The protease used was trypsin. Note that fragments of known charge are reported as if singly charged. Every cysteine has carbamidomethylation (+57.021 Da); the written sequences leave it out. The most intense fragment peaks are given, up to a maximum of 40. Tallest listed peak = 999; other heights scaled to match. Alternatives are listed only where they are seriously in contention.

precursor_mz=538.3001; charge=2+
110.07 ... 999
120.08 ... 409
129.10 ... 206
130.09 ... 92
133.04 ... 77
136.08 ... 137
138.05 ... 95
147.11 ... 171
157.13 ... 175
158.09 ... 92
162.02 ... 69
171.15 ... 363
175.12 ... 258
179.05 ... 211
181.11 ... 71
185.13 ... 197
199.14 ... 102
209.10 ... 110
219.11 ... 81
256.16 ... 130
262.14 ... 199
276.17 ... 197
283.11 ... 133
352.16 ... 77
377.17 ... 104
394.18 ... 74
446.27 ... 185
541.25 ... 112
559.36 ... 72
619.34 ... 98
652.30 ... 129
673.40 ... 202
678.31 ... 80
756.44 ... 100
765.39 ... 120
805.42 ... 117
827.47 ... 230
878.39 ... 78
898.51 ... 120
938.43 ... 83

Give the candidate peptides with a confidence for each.
IAAM[Oxidation]NLSLAR 99%

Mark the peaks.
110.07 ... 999 n/a
120.08 ... 409 n/a
129.10 ... 206 n/a
130.09 ... 92 n/a
133.04 ... 77 n/a
136.08 ... 137 n/a
138.05 ... 95 n/a
147.11 ... 171 n/a
157.13 ... 175 a2
158.09 ... 92 y1-NH3
162.02 ... 69 n/a
171.15 ... 363 n/a
175.12 ... 258 y1
179.05 ... 211 n/a
181.11 ... 71 n/a
185.13 ... 197 b2
199.14 ... 102 n/a
209.10 ... 110 n/a
219.11 ... 81 n/a
256.16 ... 130 b3
262.14 ... 199 n/a
276.17 ... 197 n/a
283.11 ... 133 n/a
352.16 ... 77 n/a
377.17 ... 104 n/a
394.18 ... 74 n/a
446.27 ... 185 y4
541.25 ... 112 n/a
559.36 ... 72 y5
619.34 ... 98 n/a
652.30 ... 129 n/a
673.40 ... 202 y6
678.31 ... 80 n/a
756.44 ... 100 y7-CH4SO
765.39 ... 120 n/a
805.42 ... 117 n/a
827.47 ... 230 y8-CH4SO
878.39 ... 78 n/a
898.51 ... 120 y9-CH4SO
938.43 ... 83 n/a

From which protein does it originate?
Pescadillo homolog (SFRICE_015315, A0A2H1VIK2, Spodoptera frugiperda), residues 274 to 283 (other genes whose proteins hold it: 1).

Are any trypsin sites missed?
Missed cleavages: none.

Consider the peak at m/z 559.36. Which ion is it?
Ion: y5. m/z: 559.36. Corresponds to the last 5 residues (LSLAR), charge 1+.

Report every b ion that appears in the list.
b2 and b3.